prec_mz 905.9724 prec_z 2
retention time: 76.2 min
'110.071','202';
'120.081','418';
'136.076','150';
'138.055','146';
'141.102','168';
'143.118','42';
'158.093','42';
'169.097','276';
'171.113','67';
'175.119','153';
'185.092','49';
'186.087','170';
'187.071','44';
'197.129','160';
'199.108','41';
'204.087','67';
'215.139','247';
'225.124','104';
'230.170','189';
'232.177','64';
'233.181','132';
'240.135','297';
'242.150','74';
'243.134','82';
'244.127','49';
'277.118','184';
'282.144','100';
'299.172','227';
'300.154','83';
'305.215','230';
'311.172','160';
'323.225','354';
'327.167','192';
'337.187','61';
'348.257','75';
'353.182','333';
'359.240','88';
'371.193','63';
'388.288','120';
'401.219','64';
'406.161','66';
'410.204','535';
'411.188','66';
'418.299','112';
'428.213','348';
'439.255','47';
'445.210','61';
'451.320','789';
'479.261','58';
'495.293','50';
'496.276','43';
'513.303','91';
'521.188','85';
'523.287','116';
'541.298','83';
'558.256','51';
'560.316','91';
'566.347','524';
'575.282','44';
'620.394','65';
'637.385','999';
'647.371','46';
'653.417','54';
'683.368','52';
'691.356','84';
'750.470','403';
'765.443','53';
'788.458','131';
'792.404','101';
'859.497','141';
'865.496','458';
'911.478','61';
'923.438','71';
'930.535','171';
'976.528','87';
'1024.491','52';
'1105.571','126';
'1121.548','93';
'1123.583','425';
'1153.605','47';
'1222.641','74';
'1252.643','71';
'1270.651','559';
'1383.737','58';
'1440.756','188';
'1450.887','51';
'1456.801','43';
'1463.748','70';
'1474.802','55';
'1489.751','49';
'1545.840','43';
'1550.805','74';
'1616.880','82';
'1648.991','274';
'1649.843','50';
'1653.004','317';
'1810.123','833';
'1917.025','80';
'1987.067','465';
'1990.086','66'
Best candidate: EIQGLFEEDIADK[TMTpro], probability 99%
Modified residues: a TMTpro tag on K13 | Elemental formula: C74[13C]7H128N16[15N]2O28 | Calculated mass: 1809.9321 Da | Error: -1.0 ppm | Matched intensity: 53% | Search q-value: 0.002 | Source protein: Microtubule-associated protein 2 (Map2, P15146) | Observed mass: 1809.930 Da
Assigned peaks: 120.081 -> immonium F, 143.118 -> int GL-CO, 158.093 -> int QG-CO, 171.113 -> int GL, 186.087 -> int QG, 187.071 -> int AD, 215.139 -> a(2), 225.124 -> b(2)-H2O, 242.150 -> int IQ, 243.134 -> b(2), 277.118 -> int FE, 299.172 -> int IQG, 300.154 -> int DIA, 305.215 -> cleaved tag, 353.182 -> b(3)-H2O, 371.193 -> b(3), 406.161 -> int FEE, 410.204 -> b(4)-H2O, 411.188 -> b(4)-NH3, 428.213 -> b(4), 451.320 -> y(1), 513.303 -> a(5), 521.188 -> int FEED, 523.287 -> b(5)-H2O, 541.298 -> b(5), 566.347 -> y(2), 637.385 -> y(3), 683.368 -> y(9)-H2O++, 750.470 -> y(4), 865.496 -> y(5), 976.528 -> y(6)-H2O, 1105.571 -> y(7)-H2O, 1123.583 -> y(7), 1252.643 -> y(8)-H2O, 1270.651 -> y(8), 1383.737 -> y(9), 1440.756 -> y(10), 1550.805 -> y(11)-H2O

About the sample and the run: Sample origin: Rattus norvegicus. The sample: material: hippocampus; time: aged (70 weeks old at start); tmt mix: ethanol gavage and water gavage rats; fraction: 7. Digestion: trypsin. What were the spectra measured on? Q Exactive HF.